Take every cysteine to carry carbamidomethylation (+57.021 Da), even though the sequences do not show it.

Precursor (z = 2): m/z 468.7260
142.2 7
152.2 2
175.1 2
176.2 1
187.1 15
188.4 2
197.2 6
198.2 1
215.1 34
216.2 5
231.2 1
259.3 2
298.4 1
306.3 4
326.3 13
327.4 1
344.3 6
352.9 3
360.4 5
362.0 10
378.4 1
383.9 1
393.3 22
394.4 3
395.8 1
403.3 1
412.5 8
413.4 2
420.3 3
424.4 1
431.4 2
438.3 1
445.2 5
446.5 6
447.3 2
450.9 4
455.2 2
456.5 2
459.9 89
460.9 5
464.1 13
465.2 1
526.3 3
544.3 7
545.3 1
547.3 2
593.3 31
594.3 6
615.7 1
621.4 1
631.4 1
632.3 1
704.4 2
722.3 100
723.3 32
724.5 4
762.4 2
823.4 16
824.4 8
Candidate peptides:
1. ITEEASMR, 0.99
Chemical formula: C37H65N11O15S | Calculated monoisotopic mass: 935.4382 Da | Precursor mass error: -0.8 ppm | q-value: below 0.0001 | Measured neutral mass: 935.437 Da
Peaks accounted for: 722.3: y6 | 459.9: precursor-H2O^2+ | 215.1: b2 | 723.3: y6 13C | 593.3: y5 | 393.3: y3 | 823.4: y7 | 187.1: a2 | 464.1: y4 | 326.3: b3-H2O | 362.0: y6^2+ | 824.4: y7 13C | 544.3: b5 | 344.3: b3 | 197.2: b2-H2O | 594.3: y5 13C | 445.2: a4 | 526.3: b5-H2O | 394.4: y3 13C | 762.4: b7 | 704.4: y6-H2O | 465.2: y4 13C | 545.3: b5 13C

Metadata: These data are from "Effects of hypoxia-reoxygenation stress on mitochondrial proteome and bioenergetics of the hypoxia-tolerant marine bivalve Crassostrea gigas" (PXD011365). Taxonomy: Magallana gigas. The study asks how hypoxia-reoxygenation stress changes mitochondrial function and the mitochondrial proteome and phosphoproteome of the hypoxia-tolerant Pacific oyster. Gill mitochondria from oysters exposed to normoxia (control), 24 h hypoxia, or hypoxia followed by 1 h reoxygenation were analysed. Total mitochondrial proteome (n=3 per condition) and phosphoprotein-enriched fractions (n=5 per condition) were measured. Experimental condition: material: gill mitochondria; extract: phosphoprotein-enriched mitochondrial proteins. Cleaved with trypsin. MS2 resolution: low (0.5 m/z tolerance).